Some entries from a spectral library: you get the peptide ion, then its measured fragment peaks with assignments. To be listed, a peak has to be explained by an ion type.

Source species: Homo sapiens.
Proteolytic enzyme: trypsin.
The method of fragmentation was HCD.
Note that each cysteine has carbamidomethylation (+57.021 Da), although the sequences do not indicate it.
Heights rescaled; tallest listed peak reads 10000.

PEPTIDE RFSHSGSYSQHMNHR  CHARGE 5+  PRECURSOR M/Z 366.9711
(110.072,10000) (Imm-H),(136.076,9814) (Imm-Y),(557.263,3064) (y(4)),(175.120,2507) (y(1)),(426.222,1577) (y(3)),
(391.210,1082) (b(3)),(694.323,981) (y(5)),(528.269,944) (b(4)),(312.178,695) (y(2)),(380.181,658) (b(7)++),
(145.061,642) (int SG),(347.665,565) (y(5)++),(101.072,514) (Imm-Q),(117.066,487) (int SG-CO),(371.176,480) (b(7)-H2O++),
(540.236,443) (y(4)-NH3),(363.214,387) (a(3)),(157.109,386) (y(1)-H2O),(112.088,385) (Imm-R-NH3),(409.195,344) (y(3)-NH3),
(455.210,323) (y(7)++),(308.154,315) (b(5)++),(759.355,298) (b(7)),(156.593,297) (y(2)++),(304.177,297) (b(2))
Estimated probability: 0.99

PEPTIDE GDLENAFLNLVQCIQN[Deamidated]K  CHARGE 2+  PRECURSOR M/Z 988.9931
(1117.572,10000) (y(9)),(1230.649,9025) (y(10)),(120.081,8629) (Imm-F),(1377.722,8180) (y(11)),(791.369,7232) (y(6)),
(890.441,6558) (y(7)),(1003.523,5819) (y(8)),(357.177,5427) (int LEN),(286.140,4695) (b(3)),(663.311,4661) (y(5)),
(600.259,4543) (b(6)),(583.239,4014) (b(6)-NH3),(244.093,3644) (int EN),(243.134,3610) (int LE),(390.199,3323) (y(3)),
(242.149,3286) (int IQ),(512.198,3281) (b(5)-NH3),(268.130,3029) (b(3)-H2O),(262.141,2904) (y(2)),(339.167,2900) (int LEN-H2O),
(503.284,2892) (y(4)),(372.185,2827) (y(3)-H2O),(186.087,2567) (int NA),(1562.801,2534) (y(13)),(147.113,2386) (y(1)),
(1448.758,2252) (y(12)),(215.140,2235) (int LE-CO),(228.134,2226) (int LN),(333.155,1490) (int NAF)
Estimated probability: 0.98

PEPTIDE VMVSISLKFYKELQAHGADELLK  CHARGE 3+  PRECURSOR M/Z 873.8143
(231.117,10000) (b(2)),(203.122,9323) (a(2)),(1145.629,5518) (y(20)++),(882.468,5493) (y(8)),(1045.571,5425) (y(18)++),
(745.411,4618) (y(7)),(1195.167,4298) (y(21)++),(129.103,4158) (y(1)-H2O),(797.112,3632) (y(21)+++),(953.507,3566) (y(9)),
(147.113,3087) (y(1)),(945.510,3022) (y(16)++),(502.324,2925) (y(4)),(881.463,2840) (y(15)++),(399.207,2522) (b(4)-H2O),
(1180.621,2243) (b(21)++),(840.791,2030) (y(22)+++),(330.186,2019) (b(3)),(260.197,2007) (y(2)),(130.087,1965) (y(1)-NH3),
(1002.052,1881) (b(18)++),(1102.115,1820) (y(19)++),(417.217,1746) (b(4)),(764.090,1731) (y(20)+++),(1081.567,1702) (y(10)),
(1124.081,1645) (b(20)++),(441.738,1568) (y(8)++),(1237.171,1565) (b(22)++),(1194.652,1407) (y(11)),(1323.690,1337) (y(12)),
(597.829,1315) (y(11)++),(512.293,1308) (b(5)-H2O),(1064.537,1193) (y(10)-NH3),(1059.567,1147) (b(19)++)
Estimated probability: 0.99